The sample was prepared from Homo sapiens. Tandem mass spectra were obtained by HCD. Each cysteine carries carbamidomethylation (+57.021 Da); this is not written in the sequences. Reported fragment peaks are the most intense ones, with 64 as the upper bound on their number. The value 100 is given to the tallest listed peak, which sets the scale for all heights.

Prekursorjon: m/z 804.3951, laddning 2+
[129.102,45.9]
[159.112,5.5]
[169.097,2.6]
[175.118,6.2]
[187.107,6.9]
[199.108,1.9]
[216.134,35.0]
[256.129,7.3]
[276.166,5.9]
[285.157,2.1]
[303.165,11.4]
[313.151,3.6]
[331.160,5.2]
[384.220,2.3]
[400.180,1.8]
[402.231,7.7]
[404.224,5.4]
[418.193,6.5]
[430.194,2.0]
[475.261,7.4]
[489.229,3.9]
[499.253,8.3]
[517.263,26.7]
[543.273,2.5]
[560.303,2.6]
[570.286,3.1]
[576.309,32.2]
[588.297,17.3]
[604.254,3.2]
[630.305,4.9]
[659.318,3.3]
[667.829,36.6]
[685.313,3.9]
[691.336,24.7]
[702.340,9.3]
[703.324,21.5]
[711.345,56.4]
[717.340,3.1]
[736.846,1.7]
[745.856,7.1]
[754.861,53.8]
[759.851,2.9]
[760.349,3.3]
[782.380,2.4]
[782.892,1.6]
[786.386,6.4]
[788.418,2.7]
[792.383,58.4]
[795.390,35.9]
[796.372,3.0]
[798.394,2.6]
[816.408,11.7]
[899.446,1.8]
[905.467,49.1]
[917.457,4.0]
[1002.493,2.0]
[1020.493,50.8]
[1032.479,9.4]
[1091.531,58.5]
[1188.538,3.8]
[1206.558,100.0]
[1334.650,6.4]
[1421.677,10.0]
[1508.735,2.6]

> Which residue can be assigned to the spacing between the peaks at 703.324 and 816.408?
A residue mass of 113.084, that of leucine or isoleucine (L/I), matches the observed gap of 113.084.

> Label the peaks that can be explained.
175.118 is y1, 276.166 is y2, 404.224 is y3, 475.261 is y4, 576.309 is y5, 691.336 is y6, 792.383 is y7, 905.467 is y8, 1020.493 is y9, 1091.531 is y10, 1206.558 is y11, 1334.650 is y12, 667.829 is y12++, 1421.677 is y13, 711.345 is y13++, 754.861 is y14++, 187.107 is b2, 402.231 is b4, 517.263 is b5, 588.297 is b6, 703.324 is b7, 816.408 is b8, 917.457 is b9, 1032.479 is b10, 717.340 is b14++, 1188.538 is y11-H2O, 659.318 is y12-NH3++, 702.340 is y13-H2O++, 745.856 is y14-H2O++, 169.097 is b2-H2O, 256.129 is b3-H2O, 384.220 is b4-H2O, 499.253 is b5-H2O, 570.286 is b6-H2O, 685.313 is b7-H2O, 798.394 is b8-H2O, 899.446 is b9-H2O, 159.112 is a2, 560.303 is a6, 788.418 is a8, 795.390 is precursor-H2O++, 216.134 is SK internal, 285.157 is SSK-H2O internal, 303.165 is SSK internal, 313.151 is SKD-H2O internal, 331.160 is SKD internal, 418.193 is SSKD internal, 430.194 is KDAD internal

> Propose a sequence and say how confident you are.
VSSKDADLTDTAQTR
Probability correct: 99%

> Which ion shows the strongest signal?
The peak at m/z 1206.558 is assigned to y11, which represents the last 11 residues (DADLTDTAQTR), charge 1+.